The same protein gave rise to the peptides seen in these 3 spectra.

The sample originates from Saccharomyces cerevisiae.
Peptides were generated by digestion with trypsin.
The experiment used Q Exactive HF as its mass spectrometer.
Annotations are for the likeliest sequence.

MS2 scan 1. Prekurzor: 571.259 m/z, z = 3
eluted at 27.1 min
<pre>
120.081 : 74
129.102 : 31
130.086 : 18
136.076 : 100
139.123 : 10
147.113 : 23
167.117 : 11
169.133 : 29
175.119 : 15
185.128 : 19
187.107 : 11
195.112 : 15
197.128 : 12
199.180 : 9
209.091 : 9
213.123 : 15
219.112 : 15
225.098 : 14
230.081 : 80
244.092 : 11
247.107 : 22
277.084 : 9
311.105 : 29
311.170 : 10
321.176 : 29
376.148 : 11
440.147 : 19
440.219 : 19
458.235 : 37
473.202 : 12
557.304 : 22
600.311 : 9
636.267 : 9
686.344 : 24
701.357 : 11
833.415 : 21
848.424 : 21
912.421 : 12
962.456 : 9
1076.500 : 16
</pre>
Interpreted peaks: 136.076: immonium Y, 120.081: immonium F, 458.235: y4+, 129.102: y1-H2O+, 311.105: b2+, 321.176: y3+, 169.133: int(PV-CO), 686.344: y6+, 147.113: y1+, 247.107: b2-CH4SO+, 557.304: y5+, 833.415: y7+, 440.147: b3+, 130.086: y1-NH3+, 1076.500: y9+, 225.098: int(HS), 197.128: int(PV), 473.202: b4-CH4SO+, 244.092: int(NE), 376.148: b3-CH4SO+, 311.170: int(PVN), 277.084: int(M[Oxidation]E), 636.267: b5+, 962.456: y8+
Peptide call: YM[Oxidation]EPVNEFEVHSSK [secure, 99%]

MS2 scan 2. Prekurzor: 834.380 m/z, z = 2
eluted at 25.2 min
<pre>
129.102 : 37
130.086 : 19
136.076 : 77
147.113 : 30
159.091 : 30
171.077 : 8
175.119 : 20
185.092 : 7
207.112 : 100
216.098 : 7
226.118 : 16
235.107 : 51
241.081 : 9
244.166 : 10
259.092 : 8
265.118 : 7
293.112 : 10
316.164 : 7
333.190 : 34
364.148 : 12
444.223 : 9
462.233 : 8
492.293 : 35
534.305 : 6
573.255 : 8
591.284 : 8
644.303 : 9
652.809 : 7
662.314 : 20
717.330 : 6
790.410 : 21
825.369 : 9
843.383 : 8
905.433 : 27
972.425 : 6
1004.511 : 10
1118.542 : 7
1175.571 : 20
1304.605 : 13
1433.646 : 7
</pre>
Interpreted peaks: 207.112: a2+, 136.076: immonium Y, 235.107: b2+, 129.102: y1-H2O+, 333.190: y2+, 147.113: y1+, 159.091: immonium W, 905.433: y7+, 790.410: y6+, 662.314: y5+, 1175.571: y10+, 130.086: y1-NH3+, 1304.605: y11+, 364.148: b3+, 1004.511: y8+, 293.112: int(YE), 644.303: y5-H2O+, 444.223: y3-H2O+, 241.081: int(EE-H2O), 825.369: precursor-H2O++, 591.284: y4+, 259.092: int(EE), 462.233: y3+, 652.809: y11++, 316.164: y2-NH3+, 265.118: int(YE-CO), 1433.646: y12+, 1118.542: y9+, 717.330: y12++
Peptide call: AYEEGNVDKAEEWK [secure, 99%]

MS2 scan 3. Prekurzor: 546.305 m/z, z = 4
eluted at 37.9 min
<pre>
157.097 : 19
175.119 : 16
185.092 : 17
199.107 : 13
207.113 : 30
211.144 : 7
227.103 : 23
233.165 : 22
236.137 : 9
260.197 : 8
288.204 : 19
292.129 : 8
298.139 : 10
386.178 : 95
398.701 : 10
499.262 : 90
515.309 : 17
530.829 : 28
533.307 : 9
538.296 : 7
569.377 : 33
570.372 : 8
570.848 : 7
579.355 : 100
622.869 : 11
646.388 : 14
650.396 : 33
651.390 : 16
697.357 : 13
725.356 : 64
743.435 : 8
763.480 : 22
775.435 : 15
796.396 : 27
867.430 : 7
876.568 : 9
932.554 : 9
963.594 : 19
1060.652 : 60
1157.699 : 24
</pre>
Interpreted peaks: 579.355: y10++, 386.178: b3+, 499.262: b4+, 725.356: b6+, 1060.652: y9+, 650.396: y5+, 530.829: y9++, 796.396: b7+, 1157.699: y10+, 227.103: int(PE), 763.480: y6+, 157.097: int(SP-CO), 963.594: y8+, 185.092: int(SP), 697.357: a6+, 199.107: int(PE-CO), 622.869: y11++, 398.701: b7++, 298.139: int(PEA), 876.568: y7+, 570.848: y10-NH3++, 211.144: int(IP), 867.430: b8+
Peptide call: RNDIPEAAASPPSLLSFLRK [secure, 99%]

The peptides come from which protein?
Oxysterol-binding protein homolog 3 (OSH3, P38713).

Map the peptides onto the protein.
RNDIPEAAASPPSLLSFLRK (630-649), YMEPVNEFEVHSSK (813-826), AYEEGNVDKAEEWK (928-941).

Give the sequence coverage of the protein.
Sequence coverage: 48/996 residues, 5%.